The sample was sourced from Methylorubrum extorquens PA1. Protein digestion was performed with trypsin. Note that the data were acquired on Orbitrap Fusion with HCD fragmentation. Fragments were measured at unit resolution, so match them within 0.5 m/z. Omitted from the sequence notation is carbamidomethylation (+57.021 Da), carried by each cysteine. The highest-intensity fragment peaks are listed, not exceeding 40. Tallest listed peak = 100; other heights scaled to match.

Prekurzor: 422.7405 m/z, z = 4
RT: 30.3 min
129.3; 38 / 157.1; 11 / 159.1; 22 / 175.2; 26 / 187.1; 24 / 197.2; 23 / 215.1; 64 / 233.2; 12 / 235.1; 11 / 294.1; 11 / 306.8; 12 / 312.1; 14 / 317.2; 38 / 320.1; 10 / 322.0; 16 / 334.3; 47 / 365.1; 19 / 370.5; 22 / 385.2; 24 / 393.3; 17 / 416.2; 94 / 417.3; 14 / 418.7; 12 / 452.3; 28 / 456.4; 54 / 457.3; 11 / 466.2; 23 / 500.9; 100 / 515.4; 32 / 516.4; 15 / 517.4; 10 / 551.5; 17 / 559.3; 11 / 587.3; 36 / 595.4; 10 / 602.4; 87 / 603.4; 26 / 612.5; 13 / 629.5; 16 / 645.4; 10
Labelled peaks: y1 175.2; y4 515.4; y5 612.5; y5^2 306.8; y7^2 452.3; y8^2 500.9; y8^3 334.3; y9^2 551.5; b3 385.2; b4 456.4; b5 587.3; b7^2 393.3; y1-H2O 157.1; y5-NH3 595.4; a5 559.3; b4 13C 457.3; y4 13C 516.4
Leading candidate: RLDAMTPYKPALRR (99%)
Error: -1.4 ppm; Explained intensity: 43%; Bonds covered: 8 of 13; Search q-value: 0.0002; Protein: Putative transcriptional regulator, TetR family (KEC54_21235, A0A1P8QQF8); Residues: 115-128; Protein's organism: Methylorubrum extorquens